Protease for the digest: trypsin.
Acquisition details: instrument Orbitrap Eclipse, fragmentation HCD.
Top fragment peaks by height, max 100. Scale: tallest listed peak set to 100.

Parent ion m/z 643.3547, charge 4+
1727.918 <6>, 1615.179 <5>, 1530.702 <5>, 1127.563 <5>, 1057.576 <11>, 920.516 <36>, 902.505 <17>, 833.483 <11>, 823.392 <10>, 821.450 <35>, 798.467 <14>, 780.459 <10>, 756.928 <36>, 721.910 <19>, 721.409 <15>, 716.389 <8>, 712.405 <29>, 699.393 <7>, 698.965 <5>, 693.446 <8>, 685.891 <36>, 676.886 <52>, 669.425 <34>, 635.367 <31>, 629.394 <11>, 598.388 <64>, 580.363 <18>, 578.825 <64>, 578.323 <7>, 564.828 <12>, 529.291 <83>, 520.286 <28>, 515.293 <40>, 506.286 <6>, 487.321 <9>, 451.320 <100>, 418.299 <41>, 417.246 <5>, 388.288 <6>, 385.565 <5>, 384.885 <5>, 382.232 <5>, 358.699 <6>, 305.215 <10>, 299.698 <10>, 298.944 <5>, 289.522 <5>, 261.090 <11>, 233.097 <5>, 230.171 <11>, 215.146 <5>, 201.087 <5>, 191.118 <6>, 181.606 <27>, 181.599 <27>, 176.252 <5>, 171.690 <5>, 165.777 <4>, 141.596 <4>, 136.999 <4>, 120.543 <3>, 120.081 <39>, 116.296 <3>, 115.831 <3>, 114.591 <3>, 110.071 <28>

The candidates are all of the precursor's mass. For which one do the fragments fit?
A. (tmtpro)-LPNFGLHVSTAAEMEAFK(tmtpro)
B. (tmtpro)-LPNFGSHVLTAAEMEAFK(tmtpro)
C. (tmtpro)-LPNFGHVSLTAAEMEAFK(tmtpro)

(B)
How many b and y ions match? 13 for A, 17 for B and 14 for C.

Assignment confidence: very strong
Peak annotations:
110.071,imm. H
120.081,imm. F
201.087,AE internal
233.097,EM-CO internal
261.090,EM internal
299.698,y2(2+)
305.215,cleaved tag
418.299,b1
451.320,y1
520.286,b7-H2O(2+)
529.291,b7(2+)
578.825,b8(2+)
598.388,y2
629.394,b3
635.367,b9(2+)
669.425,y3
676.886,b10-H2O(2+)
685.891,b10(2+)
712.405,b11-H2O(2+)
721.409,b11(2+)
721.910,b11(2+) M+1
756.928,b12(2+)
780.459,y4-H2O
798.467,y4
821.450,b13(2+)
833.483,b5
902.505,b6-H2O
920.516,b6
1057.576,b7